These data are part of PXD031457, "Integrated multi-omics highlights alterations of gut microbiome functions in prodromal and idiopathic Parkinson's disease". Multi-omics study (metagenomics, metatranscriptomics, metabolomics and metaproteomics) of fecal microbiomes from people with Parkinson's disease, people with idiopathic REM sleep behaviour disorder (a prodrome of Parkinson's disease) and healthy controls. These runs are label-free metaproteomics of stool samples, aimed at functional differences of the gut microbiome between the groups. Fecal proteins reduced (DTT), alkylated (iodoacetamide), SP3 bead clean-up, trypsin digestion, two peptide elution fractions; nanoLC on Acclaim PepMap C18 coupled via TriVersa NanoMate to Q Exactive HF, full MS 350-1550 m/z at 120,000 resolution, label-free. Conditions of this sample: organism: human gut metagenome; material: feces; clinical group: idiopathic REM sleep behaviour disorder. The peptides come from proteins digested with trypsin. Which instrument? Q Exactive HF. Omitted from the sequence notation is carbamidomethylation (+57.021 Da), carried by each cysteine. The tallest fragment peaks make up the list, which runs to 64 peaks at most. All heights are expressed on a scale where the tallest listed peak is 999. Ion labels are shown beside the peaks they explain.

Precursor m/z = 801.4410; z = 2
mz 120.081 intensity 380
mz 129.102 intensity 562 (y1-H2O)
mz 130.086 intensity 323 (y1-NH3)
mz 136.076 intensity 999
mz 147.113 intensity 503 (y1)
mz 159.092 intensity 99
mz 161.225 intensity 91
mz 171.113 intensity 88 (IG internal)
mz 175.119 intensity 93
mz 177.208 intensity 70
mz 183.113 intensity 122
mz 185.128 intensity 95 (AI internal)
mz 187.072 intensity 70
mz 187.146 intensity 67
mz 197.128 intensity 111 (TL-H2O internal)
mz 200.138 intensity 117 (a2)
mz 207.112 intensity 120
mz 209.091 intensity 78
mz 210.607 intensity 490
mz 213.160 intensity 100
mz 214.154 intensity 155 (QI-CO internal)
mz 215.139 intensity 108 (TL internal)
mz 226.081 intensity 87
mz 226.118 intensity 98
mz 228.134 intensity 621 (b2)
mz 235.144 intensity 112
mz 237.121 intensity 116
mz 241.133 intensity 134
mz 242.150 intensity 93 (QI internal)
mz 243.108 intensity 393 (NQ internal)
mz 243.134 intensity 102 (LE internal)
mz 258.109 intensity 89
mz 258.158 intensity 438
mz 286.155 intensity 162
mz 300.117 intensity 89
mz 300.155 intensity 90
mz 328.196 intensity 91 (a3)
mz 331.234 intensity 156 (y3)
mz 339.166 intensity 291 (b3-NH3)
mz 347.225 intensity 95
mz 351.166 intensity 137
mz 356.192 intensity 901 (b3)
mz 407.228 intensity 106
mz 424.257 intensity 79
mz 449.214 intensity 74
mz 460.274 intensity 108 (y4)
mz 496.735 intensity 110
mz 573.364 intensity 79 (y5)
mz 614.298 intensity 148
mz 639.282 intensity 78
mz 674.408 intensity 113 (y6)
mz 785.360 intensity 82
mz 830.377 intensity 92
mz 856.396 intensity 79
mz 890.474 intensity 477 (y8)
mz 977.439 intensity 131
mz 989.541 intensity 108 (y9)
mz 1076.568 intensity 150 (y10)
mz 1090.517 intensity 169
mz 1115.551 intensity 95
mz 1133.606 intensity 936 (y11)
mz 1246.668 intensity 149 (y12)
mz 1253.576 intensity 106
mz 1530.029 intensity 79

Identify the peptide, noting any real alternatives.
1) LNQIGSVSETLEAIK - high

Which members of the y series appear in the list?
y1, y3, y4, y5, y6, y8, y9, y10, y11 and y12.